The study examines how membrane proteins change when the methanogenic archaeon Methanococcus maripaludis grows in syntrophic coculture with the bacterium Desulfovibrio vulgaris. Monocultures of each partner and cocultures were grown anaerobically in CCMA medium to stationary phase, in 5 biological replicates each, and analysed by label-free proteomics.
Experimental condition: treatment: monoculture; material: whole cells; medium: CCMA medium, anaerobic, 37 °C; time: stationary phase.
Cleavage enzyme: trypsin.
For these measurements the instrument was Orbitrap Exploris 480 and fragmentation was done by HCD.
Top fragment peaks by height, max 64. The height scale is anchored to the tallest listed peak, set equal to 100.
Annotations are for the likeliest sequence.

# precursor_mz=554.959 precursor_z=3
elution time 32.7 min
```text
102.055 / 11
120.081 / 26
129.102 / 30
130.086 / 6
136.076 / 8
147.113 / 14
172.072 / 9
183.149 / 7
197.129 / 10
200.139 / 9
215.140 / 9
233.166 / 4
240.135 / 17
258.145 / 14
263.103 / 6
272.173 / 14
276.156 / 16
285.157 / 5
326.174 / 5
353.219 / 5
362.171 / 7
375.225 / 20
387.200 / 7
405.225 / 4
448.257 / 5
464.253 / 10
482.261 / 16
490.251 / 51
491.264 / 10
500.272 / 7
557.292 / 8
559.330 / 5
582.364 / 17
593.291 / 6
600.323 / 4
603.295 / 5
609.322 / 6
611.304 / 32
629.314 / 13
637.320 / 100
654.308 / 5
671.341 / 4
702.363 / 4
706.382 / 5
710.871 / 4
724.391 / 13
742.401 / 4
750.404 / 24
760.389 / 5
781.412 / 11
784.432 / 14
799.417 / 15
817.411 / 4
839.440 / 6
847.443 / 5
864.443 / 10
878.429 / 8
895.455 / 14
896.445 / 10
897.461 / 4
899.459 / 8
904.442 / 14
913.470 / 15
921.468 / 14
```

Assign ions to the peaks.
637.320 = y5, 490.251 = y4, 611.304 = b5-H2O, 129.102 = y1-H2O, 120.081 = Imm-F, 750.404 = y6, 375.225 = y3, 482.261 = b4-H2O, 276.156 = y2, 799.417 = b7, 913.470 = b8, 147.113 = y1, 921.468 = y8, 258.145 = y2-H2O, 904.442 = y8-NH3, 895.455 = b8-H2O, 629.314 = b5, 724.391 = b6-H2O, 102.055 = a1, 781.412 = b7-H2O, 864.443 = y7, 896.445 = b8-NH3, 172.072 = internal GN, 215.140 = a2, 362.171 = internal FDV, 500.272 = b4, 130.086 = y1-NH3, 263.103 = internal FD, 285.157 = internal LGN, 353.219 = b3-H2O, 742.401 = b6, 710.871 = y12++, 702.363 = y12-NH3++

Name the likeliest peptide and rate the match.
ELKEELGNIFDVEK
Assignment confidence: 99%
Could also be: none

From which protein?
Conserved hypothetical Archael protein (MMP0055, Q6M162, Methanococcus maripaludis), residues 16 to 29.

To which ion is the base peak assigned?
mz=637.320; ion=y5; description=the last 5 residues (FDVEK), charge 1+

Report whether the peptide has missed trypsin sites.
Missed cleavage count: 1; located after K3.

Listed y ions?
y1, y2, y3, y4, y5, y6, y7, y8 and y12.